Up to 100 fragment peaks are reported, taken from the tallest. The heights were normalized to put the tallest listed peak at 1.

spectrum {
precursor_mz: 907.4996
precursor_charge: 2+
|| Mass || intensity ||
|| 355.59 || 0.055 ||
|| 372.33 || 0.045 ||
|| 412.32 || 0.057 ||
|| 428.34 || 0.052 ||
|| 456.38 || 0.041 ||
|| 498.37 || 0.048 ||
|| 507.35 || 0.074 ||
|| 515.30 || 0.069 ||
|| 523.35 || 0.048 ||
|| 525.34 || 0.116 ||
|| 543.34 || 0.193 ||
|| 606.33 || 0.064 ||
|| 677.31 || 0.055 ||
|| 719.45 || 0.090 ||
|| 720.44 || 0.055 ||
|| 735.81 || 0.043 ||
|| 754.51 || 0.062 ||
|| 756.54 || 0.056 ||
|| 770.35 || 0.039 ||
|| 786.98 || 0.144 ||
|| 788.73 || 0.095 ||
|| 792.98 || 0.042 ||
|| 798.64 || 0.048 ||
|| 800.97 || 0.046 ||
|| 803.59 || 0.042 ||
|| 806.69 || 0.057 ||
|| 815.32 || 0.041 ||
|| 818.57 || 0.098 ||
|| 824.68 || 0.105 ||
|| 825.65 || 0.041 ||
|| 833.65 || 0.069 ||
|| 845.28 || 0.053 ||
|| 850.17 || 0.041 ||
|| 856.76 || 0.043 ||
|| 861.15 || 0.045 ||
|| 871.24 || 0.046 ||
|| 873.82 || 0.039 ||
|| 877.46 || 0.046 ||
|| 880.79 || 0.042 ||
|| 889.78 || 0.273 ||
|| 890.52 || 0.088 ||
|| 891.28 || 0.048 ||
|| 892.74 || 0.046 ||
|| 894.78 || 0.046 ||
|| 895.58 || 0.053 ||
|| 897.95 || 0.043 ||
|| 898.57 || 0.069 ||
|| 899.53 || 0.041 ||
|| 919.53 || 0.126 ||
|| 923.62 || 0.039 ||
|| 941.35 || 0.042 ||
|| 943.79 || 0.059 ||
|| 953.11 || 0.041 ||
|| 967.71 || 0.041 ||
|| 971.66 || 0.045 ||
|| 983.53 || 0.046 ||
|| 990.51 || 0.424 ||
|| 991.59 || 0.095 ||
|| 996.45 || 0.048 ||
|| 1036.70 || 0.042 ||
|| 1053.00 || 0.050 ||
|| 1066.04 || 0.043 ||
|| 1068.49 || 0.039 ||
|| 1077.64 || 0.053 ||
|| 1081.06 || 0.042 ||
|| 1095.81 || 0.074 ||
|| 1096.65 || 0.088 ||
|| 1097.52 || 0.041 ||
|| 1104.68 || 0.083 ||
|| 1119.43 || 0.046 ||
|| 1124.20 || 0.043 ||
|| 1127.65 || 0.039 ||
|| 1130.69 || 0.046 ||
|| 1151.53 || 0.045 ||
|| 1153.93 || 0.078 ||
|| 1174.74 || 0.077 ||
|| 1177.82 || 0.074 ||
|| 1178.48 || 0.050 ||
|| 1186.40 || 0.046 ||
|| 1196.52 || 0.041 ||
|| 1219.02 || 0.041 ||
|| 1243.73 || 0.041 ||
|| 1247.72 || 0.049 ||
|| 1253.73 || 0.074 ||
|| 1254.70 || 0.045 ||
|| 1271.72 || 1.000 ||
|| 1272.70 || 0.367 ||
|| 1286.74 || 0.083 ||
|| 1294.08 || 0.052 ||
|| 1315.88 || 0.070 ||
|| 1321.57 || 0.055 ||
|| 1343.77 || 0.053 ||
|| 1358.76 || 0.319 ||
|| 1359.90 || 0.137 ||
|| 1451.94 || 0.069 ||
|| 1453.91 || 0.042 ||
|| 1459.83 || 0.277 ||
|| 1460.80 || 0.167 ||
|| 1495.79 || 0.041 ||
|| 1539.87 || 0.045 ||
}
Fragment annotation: 606.33 -> y5, 719.45 -> y6, 818.57 -> y7, 919.53 -> y8, 990.51 -> y9, 1174.74 -> y11, 1271.72 -> y12, 1358.76 -> y13, 1459.83 -> y14, 786.98 -> y15^2, 456.38 -> b5, 543.34 -> b6, 824.68 -> b9, 895.58 -> b10, 1095.81 -> b12, 1451.94 -> b15, 1253.73 -> y12-H2O, 525.34 -> b6-H2O, 1077.64 -> b12-H2O, 428.34 -> a5, 515.30 -> a6, 720.44 -> y6+i, 825.65 -> b9+i, 991.59 -> y9+i, 1272.70 -> y12+i, 1359.90 -> y13+i, 1460.80 -> y14+i
Suggested sequence: GLAITSPAIATVIENTDK (very high)
PTMs: none
Formula: C79H136N20O28
Theoretical neutral mass: 1812.9833 Da
Mass error: +0.7 ppm
Explained intensity: 53%
Precursor neutral mass: 1812.985 Da
Order taken from the database: G1-A3, A8-I9, E14-N15, T16-K18

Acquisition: The study covers Bathymodiolus thermophilus and Bathymodiolus azoricus. Experimental condition: material: gill tissue. Protein digestion was performed with trypsin. Fragment masses are of low resolution, good to about 0.5 m/z.